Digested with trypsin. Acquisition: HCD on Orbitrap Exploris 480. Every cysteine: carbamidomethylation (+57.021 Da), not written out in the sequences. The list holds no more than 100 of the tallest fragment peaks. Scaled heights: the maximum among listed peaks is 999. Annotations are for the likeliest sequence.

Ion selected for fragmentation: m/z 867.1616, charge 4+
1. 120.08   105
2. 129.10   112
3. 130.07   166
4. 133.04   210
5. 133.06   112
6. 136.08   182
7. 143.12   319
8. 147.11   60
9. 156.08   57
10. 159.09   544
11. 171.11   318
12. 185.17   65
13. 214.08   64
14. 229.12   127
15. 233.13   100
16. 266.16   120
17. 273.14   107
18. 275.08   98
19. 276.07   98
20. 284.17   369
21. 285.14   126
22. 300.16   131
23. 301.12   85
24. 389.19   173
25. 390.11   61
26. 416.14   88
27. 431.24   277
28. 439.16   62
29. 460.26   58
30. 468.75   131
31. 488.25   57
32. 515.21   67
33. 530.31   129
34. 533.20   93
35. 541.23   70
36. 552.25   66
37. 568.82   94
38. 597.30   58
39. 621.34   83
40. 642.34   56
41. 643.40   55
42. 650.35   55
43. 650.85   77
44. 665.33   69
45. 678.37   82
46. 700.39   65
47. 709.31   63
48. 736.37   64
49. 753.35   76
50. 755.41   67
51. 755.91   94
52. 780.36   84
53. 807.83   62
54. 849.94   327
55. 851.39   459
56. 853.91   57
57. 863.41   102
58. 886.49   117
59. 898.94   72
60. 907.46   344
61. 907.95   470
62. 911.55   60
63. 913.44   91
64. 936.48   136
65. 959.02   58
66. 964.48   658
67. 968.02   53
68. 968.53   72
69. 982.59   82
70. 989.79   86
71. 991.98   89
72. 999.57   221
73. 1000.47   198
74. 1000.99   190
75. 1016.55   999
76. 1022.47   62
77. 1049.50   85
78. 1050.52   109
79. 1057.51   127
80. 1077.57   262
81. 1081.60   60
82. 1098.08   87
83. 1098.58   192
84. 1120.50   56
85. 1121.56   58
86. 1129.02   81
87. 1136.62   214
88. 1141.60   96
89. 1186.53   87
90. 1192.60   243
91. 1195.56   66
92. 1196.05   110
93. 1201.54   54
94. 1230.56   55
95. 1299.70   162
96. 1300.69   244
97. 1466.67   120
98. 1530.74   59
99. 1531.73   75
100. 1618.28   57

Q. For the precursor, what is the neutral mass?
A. 3464.617 Da, i.e. (m/z − 1.00728) × 4.

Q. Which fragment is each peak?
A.
m/z 147.11: y1 +K
m/z 284.17: y2 +H
m/z 431.24: y3 +F
m/z 530.31: y4 +V
m/z 643.40: y5 +I
m/z 886.49: y7 +NE
m/z 999.57: y8 +L
m/z 1136.62: y9 +H
m/z 568.82: y9^2
m/z 1299.70: y10 +Y
m/z 650.35: y10^2
m/z 849.94: y14^2
m/z 907.46: y15^2 +D
m/z 1057.51: y17^2 +NW
m/z 171.11: b2 +GL
m/z 300.16: b3 +E
m/z 621.34: b6 +IAH
m/z 736.37: b7 +D
m/z 851.39: b8 +D
m/z 964.48: b9 +I
m/z 1077.57: b10 +L
m/z 1192.60: b11 +D
m/z 1466.67: b13 +CN
m/z 129.10: y1-H2O
m/z 266.16: y2-H2O
m/z 755.41: y6-NH3
m/z 898.94: y15-NH3^2
m/z 991.98: y16-NH3^2
m/z 1129.02: y18-NH3^2
m/z 1186.53: y19-NH3^2
m/z 143.12: a2
m/z 936.48: a9
m/z 229.12: internal DI
m/z 275.08: internal CN
m/z 276.07: internal DC
m/z 285.14: internal FH
m/z 301.12: internal GDQ
m/z 390.11: internal DCN
m/z 416.14: internal DGDQ
m/z 439.16: internal AHDD
m/z 120.08: immonium F
m/z 133.04: immonium C(cam)
m/z 136.08: immonium Y
m/z 159.09: immonium W
m/z 650.85: y10^2 isotope
m/z 907.95: y15^2 isotope
m/z 1300.69: y10 isotope

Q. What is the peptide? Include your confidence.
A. GLEIAHDDILDCNWDGDQVYHLNEIVFHK
ID confidence: 99%

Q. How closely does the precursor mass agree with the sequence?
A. With a calculated m/z of 867.1597, the error comes to +2.2 ppm.

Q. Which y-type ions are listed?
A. y1, y2, y3, y4, y5, y7, y8, y9, y10, y14, y15 and y17.

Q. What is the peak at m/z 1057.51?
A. The signal at m/z 1057.51 is annotated y17^2: the last 17 residues (NWDGDQVYHLNEIVFHK), charge 2+.